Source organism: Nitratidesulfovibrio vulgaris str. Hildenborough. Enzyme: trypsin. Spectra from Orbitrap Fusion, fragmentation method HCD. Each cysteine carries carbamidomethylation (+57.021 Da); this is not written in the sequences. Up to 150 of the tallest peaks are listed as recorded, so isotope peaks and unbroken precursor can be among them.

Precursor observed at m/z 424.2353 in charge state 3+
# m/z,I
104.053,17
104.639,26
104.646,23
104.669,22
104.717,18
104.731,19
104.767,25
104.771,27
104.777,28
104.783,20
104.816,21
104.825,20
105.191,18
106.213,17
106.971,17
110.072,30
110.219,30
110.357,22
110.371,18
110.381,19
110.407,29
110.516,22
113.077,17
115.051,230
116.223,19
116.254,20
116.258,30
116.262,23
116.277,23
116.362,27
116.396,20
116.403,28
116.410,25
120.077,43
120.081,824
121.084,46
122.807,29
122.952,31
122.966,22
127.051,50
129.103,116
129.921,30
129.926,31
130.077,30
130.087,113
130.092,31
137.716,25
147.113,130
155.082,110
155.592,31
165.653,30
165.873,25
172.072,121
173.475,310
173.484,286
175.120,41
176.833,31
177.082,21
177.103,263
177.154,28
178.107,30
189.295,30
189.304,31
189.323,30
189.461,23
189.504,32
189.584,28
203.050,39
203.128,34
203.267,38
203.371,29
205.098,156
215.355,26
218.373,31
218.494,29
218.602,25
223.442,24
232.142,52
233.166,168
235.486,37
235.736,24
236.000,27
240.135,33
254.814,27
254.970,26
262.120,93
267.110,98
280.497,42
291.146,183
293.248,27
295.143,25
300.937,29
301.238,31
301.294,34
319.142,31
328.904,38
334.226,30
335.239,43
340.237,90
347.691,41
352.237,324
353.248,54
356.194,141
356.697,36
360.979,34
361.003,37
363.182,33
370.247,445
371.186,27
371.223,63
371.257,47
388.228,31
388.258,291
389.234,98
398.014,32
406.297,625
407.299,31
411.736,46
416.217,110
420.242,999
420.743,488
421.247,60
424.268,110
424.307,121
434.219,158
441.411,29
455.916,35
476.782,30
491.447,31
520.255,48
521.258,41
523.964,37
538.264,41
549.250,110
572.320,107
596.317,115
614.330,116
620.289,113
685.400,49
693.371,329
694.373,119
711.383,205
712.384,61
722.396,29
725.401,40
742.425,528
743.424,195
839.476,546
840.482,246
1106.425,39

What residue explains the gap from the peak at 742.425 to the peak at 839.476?
The gap is 97.051, which matches proline (P), residue mass 97.053.

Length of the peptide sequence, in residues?
13 residues in total.

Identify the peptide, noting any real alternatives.
GGGFIPGIRPGDK
How sure: near certain, 99%

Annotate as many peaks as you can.
420.242 y8(2+)
120.081 immonium F
839.476 y8
742.425 y7
420.743 y8(2+) iso1
840.482 y8 iso1
115.051 b2
743.424 y7 iso1
291.146 a4
147.113 y1
172.072 b3
129.103 y1-H2O
130.087 y1-NH3
416.217 y4
424.268 internal-PGIR
572.320 y5
262.120 internal-GGF
421.247 y8(2+) iso2
685.400 y6
121.084 immonium F iso1
725.401 y7-NH3
319.142 b4
476.782 y9(2+)